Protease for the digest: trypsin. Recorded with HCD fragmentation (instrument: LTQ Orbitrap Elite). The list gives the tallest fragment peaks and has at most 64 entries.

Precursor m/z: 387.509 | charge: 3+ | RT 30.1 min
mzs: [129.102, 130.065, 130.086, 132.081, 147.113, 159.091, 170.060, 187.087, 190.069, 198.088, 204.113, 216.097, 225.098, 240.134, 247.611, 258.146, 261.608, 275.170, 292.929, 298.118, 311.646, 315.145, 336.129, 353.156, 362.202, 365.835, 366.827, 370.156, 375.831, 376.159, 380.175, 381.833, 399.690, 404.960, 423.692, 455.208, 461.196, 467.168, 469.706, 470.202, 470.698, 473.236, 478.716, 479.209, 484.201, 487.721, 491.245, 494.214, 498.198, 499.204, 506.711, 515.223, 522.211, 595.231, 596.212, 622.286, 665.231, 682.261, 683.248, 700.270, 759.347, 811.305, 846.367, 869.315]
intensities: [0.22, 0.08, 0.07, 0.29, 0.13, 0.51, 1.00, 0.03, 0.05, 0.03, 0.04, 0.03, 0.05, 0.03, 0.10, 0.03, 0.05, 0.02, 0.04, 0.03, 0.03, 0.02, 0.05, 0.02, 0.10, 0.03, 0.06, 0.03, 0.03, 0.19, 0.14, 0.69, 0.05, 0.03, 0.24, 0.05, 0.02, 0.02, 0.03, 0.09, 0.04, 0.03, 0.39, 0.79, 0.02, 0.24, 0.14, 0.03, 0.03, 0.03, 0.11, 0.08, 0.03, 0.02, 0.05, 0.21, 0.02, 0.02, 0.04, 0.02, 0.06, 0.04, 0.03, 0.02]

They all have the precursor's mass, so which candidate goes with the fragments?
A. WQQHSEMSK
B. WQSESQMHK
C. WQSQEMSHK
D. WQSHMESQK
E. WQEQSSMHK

Which one? D, WQSHMESQK. Count of matched b and y ions: 5 for A, 7 for B, 7 for C, 11 for D and 5 for E.

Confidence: very strong
Annotation: 147.113 is y1 | 275.170 is y2 | 362.202 is y3 | 491.245 is y4 | 622.286 is y5 | 311.646 is y5(2+) | 759.347 is y6 | 380.175 is y6(2+) | 423.692 is y7(2+) | 487.721 is y8(2+) | 315.145 is b2 | 129.102 is y1-H2O | 130.086 is y1-NH3 | 258.146 is y2-NH3 | 473.236 is y4-H2O | 478.716 is y8-H2O(2+) | 479.209 is y8-NH3(2+) | 298.118 is b2-NH3 | 522.211 is b4-NH3 | 261.608 is b4-NH3(2+) | 869.315 is b7-NH3 | 381.833 is parent-NH3(3+) | 198.088 is int QS-H2O | 216.097 is int QS | 225.098 is int SH | 353.156 is int QSH | 159.091 is W immonium